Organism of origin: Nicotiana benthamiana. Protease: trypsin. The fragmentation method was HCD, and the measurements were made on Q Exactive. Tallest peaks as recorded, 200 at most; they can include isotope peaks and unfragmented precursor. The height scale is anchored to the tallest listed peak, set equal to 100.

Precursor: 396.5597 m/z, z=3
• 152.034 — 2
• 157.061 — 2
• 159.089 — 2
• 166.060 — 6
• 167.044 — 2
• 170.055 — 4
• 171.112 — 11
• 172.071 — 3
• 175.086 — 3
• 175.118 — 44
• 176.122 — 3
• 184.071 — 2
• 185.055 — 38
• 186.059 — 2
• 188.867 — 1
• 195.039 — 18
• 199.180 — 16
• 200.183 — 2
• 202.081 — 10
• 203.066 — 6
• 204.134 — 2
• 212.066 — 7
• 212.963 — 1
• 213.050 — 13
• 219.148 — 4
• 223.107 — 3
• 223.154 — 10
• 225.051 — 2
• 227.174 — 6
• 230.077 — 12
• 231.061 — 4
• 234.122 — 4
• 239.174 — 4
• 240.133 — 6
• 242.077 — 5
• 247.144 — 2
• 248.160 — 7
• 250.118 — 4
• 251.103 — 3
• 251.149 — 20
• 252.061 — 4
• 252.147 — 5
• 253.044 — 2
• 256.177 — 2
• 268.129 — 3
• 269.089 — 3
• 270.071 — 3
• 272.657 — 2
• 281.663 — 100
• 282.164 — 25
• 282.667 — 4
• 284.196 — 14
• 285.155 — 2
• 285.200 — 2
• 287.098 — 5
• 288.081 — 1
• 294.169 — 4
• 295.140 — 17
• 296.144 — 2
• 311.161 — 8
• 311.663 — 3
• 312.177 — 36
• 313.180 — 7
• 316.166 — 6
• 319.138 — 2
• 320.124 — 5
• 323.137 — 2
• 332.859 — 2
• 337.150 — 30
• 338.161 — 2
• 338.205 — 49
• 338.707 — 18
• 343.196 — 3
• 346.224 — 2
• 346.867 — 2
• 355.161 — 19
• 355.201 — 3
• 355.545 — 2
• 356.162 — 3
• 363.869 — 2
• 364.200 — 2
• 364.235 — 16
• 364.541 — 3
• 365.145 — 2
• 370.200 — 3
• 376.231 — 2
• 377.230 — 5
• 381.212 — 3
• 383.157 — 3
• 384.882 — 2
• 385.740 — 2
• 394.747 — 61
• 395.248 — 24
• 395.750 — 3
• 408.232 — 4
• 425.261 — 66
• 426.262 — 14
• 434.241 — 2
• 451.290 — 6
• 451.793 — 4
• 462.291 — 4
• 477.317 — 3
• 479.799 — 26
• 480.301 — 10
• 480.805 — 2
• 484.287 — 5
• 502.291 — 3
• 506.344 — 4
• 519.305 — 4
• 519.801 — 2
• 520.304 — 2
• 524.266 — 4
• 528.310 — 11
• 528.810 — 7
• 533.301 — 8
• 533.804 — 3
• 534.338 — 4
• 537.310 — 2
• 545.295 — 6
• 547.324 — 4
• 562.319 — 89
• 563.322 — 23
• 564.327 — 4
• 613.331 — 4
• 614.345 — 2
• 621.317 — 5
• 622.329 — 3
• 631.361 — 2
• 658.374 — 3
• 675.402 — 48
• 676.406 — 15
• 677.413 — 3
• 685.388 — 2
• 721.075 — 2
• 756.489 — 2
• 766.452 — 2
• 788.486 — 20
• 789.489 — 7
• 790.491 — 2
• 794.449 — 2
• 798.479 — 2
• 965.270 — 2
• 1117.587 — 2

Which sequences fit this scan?
DNGLLLHIHR
Match confidence: 99%

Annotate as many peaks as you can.
171.112 = internal-GL, 172.071 = internal-NG, 175.118 = y1, 176.122 = y1 iso1, 199.180 = internal-LL-CO, 200.183 = internal-LL-CO iso1, 202.081 = a2, 212.066 = b2-H2O, 213.050 = b2-NH3, 223.154 = internal-LH-CO, 227.174 = internal-LL, 230.077 = b2, 251.149 = internal-LH, 269.089 = b3-H2O, 270.071 = b3-NH3, 281.663 = y4++, 282.164 = y4++ iso1, 282.667 = y4++ iso2, 284.196 = internal-GLL, 285.155 = internal-NGL, 285.200 = internal-GLL iso1, 287.098 = b3, 294.169 = y2-H2O, 312.177 = y2, 313.180 = y2 iso1, 338.205 = y5++, 338.707 = y5++ iso1, 364.235 = internal-LLH, 383.157 = b4-NH3, 394.747 = y6++, 395.248 = y6++ iso1, 395.750 = y6++ iso2, 408.232 = y3-NH3, 425.261 = y3, 426.262 = y3 iso1, 451.290 = y7++, 451.793 = y7++ iso1, 477.317 = internal-LLLH, 479.799 = y8++, 480.301 = y8++ iso1, 480.805 = y8++ iso2, 528.310 = y9-NH3++, 528.810 = y9-NH3++ iso1, 545.295 = y4-NH3, 562.319 = y4, 563.322 = y4 iso1, 564.327 = y4 iso2, 658.374 = y5-NH3, 675.402 = y5, 676.406 = y5 iso1, 677.413 = y5 iso2, 788.486 = y6, 789.489 = y6 iso1, 790.491 = y6 iso2